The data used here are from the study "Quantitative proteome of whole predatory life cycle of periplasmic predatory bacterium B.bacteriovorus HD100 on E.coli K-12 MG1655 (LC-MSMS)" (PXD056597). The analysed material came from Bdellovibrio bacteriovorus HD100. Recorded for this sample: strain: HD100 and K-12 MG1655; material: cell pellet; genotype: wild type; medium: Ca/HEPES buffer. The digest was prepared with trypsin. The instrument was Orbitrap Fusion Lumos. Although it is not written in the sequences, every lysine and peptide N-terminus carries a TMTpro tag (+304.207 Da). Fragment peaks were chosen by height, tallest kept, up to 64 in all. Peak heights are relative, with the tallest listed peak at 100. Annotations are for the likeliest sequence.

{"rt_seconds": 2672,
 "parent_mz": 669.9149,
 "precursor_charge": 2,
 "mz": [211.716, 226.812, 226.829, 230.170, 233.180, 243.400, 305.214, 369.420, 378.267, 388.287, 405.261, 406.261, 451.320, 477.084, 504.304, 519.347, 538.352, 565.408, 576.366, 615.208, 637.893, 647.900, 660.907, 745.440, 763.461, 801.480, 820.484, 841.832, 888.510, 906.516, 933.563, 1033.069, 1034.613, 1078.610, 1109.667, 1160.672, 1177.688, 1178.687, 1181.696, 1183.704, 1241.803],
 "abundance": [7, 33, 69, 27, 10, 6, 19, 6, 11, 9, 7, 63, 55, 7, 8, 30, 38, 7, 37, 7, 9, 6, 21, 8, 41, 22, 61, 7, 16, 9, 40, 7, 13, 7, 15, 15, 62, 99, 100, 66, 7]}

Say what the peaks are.
  451.320 y1
  538.352 y2
  763.461 y4
  820.484 y5
  933.563 y6
  406.261 b1
  519.347 b2
  576.366 b3
  801.480 b5
  888.510 b6
  378.267 a1
  660.907 precursor-H2O^2
  305.214 whole tag

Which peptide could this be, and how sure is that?
1) TLGPQSK (prob. 98%)

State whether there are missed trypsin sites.
None present.

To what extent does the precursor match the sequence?
Error -0.9 ppm vs. calculated m/z 669.9155.

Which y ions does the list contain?
y1, y2, y4, y5 and y6.

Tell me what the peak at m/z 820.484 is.
The ion observed at m/z 820.484 is y5. It represents the last 5 residues (GPQSK), charge 1+.